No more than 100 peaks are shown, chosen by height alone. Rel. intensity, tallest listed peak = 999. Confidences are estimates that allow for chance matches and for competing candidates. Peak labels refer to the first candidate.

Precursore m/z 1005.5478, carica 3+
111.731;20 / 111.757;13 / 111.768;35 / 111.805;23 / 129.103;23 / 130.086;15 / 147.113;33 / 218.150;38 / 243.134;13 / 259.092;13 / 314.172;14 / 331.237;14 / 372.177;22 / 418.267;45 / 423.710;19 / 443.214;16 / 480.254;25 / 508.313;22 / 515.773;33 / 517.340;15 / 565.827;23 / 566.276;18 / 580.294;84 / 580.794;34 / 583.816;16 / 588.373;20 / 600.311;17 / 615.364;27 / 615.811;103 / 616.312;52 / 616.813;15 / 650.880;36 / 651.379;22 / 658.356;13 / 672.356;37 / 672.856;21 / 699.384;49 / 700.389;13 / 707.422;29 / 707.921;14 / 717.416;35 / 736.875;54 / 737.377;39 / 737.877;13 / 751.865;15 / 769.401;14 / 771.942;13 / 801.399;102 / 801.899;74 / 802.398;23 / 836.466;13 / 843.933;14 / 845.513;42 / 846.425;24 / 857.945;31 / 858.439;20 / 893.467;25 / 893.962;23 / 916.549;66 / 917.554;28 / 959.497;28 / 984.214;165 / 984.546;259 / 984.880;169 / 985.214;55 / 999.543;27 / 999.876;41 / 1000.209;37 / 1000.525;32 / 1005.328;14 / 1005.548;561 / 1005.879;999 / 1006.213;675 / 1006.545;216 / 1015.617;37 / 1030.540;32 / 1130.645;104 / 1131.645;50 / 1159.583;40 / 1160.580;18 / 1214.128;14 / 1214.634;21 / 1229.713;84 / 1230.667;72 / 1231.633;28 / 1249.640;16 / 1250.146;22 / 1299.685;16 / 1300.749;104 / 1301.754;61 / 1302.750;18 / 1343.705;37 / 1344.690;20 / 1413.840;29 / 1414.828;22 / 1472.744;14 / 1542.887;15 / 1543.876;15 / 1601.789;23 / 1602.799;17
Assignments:
| m/z | ion |
|---|---|
| 147.113 | y1 |
| 218.150 | y2 |
| 331.237 | y3 |
| 418.267 | y4 |
| 517.340 | y5 |
| 588.373 | y6 |
| 717.416 | y7 |
| 845.513 | y8 |
| 916.549 | y9 |
| 1015.617 | y10 |
| 508.313 | y10^2 |
| 1130.645 | y11 |
| 565.827 | y11^2 |
| 1229.713 | y12 |
| 615.364 | y12^2 |
| 1300.749 | y13 |
| 650.880 | y13^2 |
| 1413.840 | y14 |
| 707.422 | y14^2 |
| 1542.887 | y15 |
| 771.942 | y15^2 |
| 836.466 | y16^2 |
| 600.311 | b6 |
| 699.384 | b7 |
| 846.425 | b8 |
| 423.710 | b8^2 |
| 959.497 | b9 |
| 480.254 | b9^2 |
| 1030.540 | b10 |
| 515.773 | b10^2 |
| 1159.583 | b11 |
| 580.294 | b11^2 |
| 615.811 | b12^2 |
| 1343.705 | b13 |
| 672.356 | b13^2 |
| 1472.744 | b14 |
| 736.875 | b14^2 |
| 1601.789 | b15 |
| 801.399 | b15^2 |
| 857.945 | b16^2 |
| 893.467 | b17^2 |
| 1214.128 | b23^2 |
| 1249.640 | b24^2 |
| 129.103 | y1-H2O |
| 130.086 | y1-NH3 |
| 984.214 | precursor-CH4SO^3 |
| 999.543 | precursor-H2O^3 |
| 1005.548 | precursor^3 |
| 243.134 | LE internal |
| 259.092 | EE internal |
| 314.172 | LAE internal |
| 372.177 | LEE internal |
| 443.214 | EALE internal |
| 580.794 | b11^2 13C |
| 616.312 | b12^2 13C |
| 616.813 | b12^2 13C2 |
| 651.379 | y13^2 13C |
| 672.856 | b13^2 13C |
| 700.389 | b7 13C |
| 707.921 | y14^2 13C |
| 737.377 | b14^2 13C |
| 737.877 | b14^2 13C2 |
| 801.899 | b15^2 13C |
| 802.398 | b15^2 13C2 |
| 858.439 | b16^2 13C |
| 893.962 | b17^2 13C |
| 917.554 | y9 13C |
| 984.546 | precursor-CH4SO^3 13C |
| 984.880 | precursor-CH4SO^3 13C2 |
| 985.214 | precursor-CH4SO^3 13C3 |
| 999.876 | precursor-H2O^3 13C |
| 1000.209 | precursor-H2O^3 13C2 |
| 1005.879 | precursor^3 13C |
| 1006.213 | precursor^3 13C2 |
| 1006.545 | precursor^3 13C3 |
| 1131.645 | y11 13C |
| 1160.580 | b11 13C |
| 1214.634 | b23^2 13C |
| 1250.146 | b24^2 13C |
| 1301.754 | y13 13C |
| 1302.750 | y13 13C2 |
| 1602.799 | b15 13C |
ID: VSRDAAVM(ox)LAEALEEIAVDVAKEAVSLAK (very strong, 99%)
PTMs: oxidation on M8 | Molecular formula: C130H224N34O45S | Theoretical neutral mass: 3013.6006 Da | Intensity explained: 93% | Bond coverage: 23 of 28 | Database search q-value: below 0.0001 | Residues the ladder does not order: V1-A6

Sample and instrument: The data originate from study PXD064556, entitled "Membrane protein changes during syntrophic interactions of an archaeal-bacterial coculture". Species in the dataset: Nitratidesulfovibrio vulgaris str. Hildenborough and Methanococcus maripaludis S2. Recorded for this sample: treatment: monoculture; material: whole cells; medium: CCMA medium, anaerobic, 37 °C; time: stationary phase. Protease for the digest: trypsin. Acquisition details: instrument Orbitrap Exploris 480, fragmentation HCD.